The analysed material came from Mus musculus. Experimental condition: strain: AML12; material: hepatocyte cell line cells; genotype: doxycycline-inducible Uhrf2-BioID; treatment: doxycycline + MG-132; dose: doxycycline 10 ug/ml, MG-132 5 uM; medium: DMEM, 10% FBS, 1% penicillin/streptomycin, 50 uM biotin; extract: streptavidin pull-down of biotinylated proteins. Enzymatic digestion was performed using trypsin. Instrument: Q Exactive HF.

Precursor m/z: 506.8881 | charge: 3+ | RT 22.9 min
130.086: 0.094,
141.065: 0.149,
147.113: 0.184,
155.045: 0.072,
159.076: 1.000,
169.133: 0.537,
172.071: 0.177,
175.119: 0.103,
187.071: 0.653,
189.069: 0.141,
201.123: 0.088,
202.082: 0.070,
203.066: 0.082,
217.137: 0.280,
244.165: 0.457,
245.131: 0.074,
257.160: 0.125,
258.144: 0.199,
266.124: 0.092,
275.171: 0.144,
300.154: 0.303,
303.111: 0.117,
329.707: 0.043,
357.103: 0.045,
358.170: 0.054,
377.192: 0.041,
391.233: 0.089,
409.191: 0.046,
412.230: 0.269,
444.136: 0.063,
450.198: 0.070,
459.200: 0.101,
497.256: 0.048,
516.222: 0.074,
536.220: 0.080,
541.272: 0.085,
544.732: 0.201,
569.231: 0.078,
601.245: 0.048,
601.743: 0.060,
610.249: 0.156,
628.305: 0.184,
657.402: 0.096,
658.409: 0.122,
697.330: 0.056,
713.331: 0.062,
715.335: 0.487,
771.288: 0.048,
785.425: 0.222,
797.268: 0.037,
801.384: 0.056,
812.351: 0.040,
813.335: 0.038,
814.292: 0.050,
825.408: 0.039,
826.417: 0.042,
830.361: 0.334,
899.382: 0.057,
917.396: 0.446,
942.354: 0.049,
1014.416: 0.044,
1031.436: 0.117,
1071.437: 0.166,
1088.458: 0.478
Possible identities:
1. DALMGNSDSSEHQK (almost certain)
Mods: none; Elemental formula: C59H95N19O26S; Calculated monoisotopic mass: 1517.6416 Da; Bond coverage: 12 of 13; From protein: Paternally-expressed gene 3 protein (Peg3, Q3URU2); Observed mass: 1517.642 Da; Order not fixed by the main ion series: D1-A2
Marked peaks: y1-NH3 130.086 | y1 147.113 | a2 159.076 | int(GN) 172.071 | b2 187.071 | int(MG) 189.069 | int(NS) 202.082 | int(SD) 203.066 | int(LM-CO) 217.137 | int(LM) 245.131 | y2-H2O 257.160 | y2-NH3 258.144 | int(HQ) 266.124 | y2 275.171 | b3 300.154 | int(MGN) 303.111 | y6²⁺ 358.170 | y3 412.230 | y8-H2O²⁺ 450.198 | y8²⁺ 459.200 | y9²⁺ 516.222 | y10-NH3²⁺ 536.220 | y4 541.272 | y10²⁺ 544.732 | y11-H2O²⁺ 601.245 | y11-NH3²⁺ 601.743 | y11²⁺ 610.249 | y5 628.305 | y6-H2O 697.330 | y6 715.335 | y7-H2O 812.351 | y7-NH3 813.335 | y7 830.361 | y8-H2O 899.382 | y8 917.396 | y9-NH3 1014.416 | y9 1031.436 | y10-NH3 1071.437 | y10 1088.458